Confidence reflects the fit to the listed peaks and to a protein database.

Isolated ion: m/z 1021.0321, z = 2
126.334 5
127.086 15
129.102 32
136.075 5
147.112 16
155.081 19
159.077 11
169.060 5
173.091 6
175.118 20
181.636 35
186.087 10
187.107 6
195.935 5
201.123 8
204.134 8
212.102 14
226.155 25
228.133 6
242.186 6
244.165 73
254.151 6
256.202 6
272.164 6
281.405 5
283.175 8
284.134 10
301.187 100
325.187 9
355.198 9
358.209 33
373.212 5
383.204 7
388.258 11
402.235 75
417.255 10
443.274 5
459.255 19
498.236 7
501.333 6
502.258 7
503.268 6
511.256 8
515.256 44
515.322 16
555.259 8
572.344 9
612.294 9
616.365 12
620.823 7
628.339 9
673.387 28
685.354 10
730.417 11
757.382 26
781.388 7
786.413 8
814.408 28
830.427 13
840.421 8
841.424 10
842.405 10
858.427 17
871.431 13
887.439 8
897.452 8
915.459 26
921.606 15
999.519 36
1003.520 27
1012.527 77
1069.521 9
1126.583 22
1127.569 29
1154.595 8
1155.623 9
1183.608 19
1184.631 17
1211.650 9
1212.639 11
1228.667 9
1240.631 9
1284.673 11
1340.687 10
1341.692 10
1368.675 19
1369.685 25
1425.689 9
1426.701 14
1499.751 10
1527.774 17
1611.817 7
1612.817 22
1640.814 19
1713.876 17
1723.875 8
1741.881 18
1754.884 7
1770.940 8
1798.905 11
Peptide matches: {"GSRVDIETPNLE[+57.0215]GTLTGPK": 0.75, "other": 0.25}
Peak annotations:
| m/z | ion |
|---|---|
| 129.102 | y1-H2O |
| 147.112 | y1 |
| 226.155 | y2-H2O |
| 244.165 | y2 |
| 283.175 | y3-H2O |
| 284.134 | b3-NH3 |
| 301.187 | y3 |
| 325.187 | int. PNL |
| 383.204 | b4-NH3 |
| 402.235 | y4 |
| 498.236 | b5-NH3 |
| 515.256 | b5 |
| 515.322 | y5 |
| 616.365 | y6 |
| 628.339 | b6 |
| 673.387 | y7 |
| 757.382 | b7 |
| 840.421 | b8-H2O |
| 858.427 | b8 |
| 1012.527 | precursor-NH3²⁺ |
| 1069.521 | b10 |
| 1284.673 | y12 |
| 1368.675 | b12 |
| 1369.685 | b12 iso1 |
| 1425.689 | b13 |
| 1426.701 | b13 iso1 |

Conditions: Origin (species): Mus musculus. Recorded for this sample: material: keratinocytes; genotype: Cre-inducible TurboID-MAP3K1 transgenic. Digestion enzyme: trypsin. Instrument = Orbitrap Eclipse; fragmentation = HCD.